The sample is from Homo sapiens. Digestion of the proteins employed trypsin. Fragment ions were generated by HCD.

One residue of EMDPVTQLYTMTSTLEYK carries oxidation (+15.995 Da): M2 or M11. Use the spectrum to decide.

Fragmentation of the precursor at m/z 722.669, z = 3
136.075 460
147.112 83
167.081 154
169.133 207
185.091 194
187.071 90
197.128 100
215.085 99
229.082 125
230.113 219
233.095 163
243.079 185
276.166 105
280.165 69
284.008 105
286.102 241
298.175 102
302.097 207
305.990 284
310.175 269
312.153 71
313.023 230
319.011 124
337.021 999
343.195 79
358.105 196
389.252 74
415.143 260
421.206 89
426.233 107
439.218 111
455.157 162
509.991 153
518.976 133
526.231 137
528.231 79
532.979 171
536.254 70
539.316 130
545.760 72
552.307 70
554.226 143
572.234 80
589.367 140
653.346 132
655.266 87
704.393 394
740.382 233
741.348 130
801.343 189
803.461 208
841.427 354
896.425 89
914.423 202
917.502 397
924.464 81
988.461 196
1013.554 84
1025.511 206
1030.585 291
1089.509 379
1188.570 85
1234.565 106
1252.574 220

The modified residue is M11: EMDPVTQLYTM[+15.9949]TSTLEYK. The ion evidence from b8 at 914.423, y9 at 1089.509 and y10 at 1252.574 matches a modified M11 and not a modification on M2.

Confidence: 0.99
Ion assignments: 136.075 imm Y, 147.112 y1, 233.095 a2, 243.079 b2-H2O, 280.165 PVT-H2O internal, 298.175 PVT internal, 310.175 y2, 312.153 DPV internal, 343.195 TQL internal, 358.105 b3-H2O, 421.206 y3-H2O, 426.233 PVTQ internal, 439.218 y3, 455.157 b4-H2O, 536.254 y9-H2O 2+, 539.316 PVTQL internal, 552.307 y4, 554.226 b5-H2O, 572.234 b5, 653.346 y5, 740.382 y6, 801.343 b7, 841.427 y7, 914.423 b8, 924.464 y8-CH4SO, 988.461 y8, 1025.511 y9-CH4SO, 1089.509 y9, 1188.570 y10-CH4SO, 1234.565 y10-H2O, 1252.574 y10